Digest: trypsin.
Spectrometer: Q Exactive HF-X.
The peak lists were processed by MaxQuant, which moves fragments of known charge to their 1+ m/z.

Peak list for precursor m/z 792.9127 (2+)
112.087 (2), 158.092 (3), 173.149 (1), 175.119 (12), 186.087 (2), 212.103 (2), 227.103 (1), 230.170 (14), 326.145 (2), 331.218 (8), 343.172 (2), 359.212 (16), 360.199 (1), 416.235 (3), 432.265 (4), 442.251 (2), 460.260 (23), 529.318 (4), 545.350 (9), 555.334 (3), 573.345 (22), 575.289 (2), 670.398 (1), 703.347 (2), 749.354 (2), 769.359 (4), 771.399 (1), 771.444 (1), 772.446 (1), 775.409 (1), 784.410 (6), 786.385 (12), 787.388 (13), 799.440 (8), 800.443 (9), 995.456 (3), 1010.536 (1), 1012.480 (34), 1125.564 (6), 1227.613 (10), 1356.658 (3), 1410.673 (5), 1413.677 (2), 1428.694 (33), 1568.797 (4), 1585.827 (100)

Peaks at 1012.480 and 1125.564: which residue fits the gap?
The residue matching the gap of 113.084 is leucine or isoleucine (L/I), residue mass 113.084.

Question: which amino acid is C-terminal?
Arginine (R).

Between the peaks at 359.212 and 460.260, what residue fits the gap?
A residue mass of 101.048, that of threonine (T), matches the observed gap of 101.048.

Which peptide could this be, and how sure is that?
* (+229.16)-ETLPEPNSQGQR [high]

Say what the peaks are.
m/z 1012.480: y9
m/z 460.260: b2
m/z 573.345: b3
m/z 359.212: b1
m/z 230.170: intact tag
m/z 786.385: y7
m/z 175.119: y1
m/z 545.350: a3
m/z 331.218: a1
m/z 799.440: b5
m/z 1125.564: y10
m/z 769.359: y7-NH3
m/z 432.265: a2
m/z 555.334: b3-H2O
m/z 995.456: y9-NH3
m/z 158.092: y1-NH3
m/z 442.251: b2-H2O
m/z 575.289: y5
m/z 112.087: imm(R-NH3)
m/z 343.172: y3-NH3
m/z 212.103: PN internal
m/z 186.087: QG internal
m/z 360.199: y3
m/z 1010.536: b7
m/z 227.103: PE internal
m/z 670.398: b4
m/z 771.444: a5

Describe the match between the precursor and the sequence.
The error is +0.1 ppm, given a calculated m/z of 792.9126.

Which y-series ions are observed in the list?
y1, y3, y5, y7, y9 and y10.

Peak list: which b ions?
b1, b2, b3, b4, b5 and b7.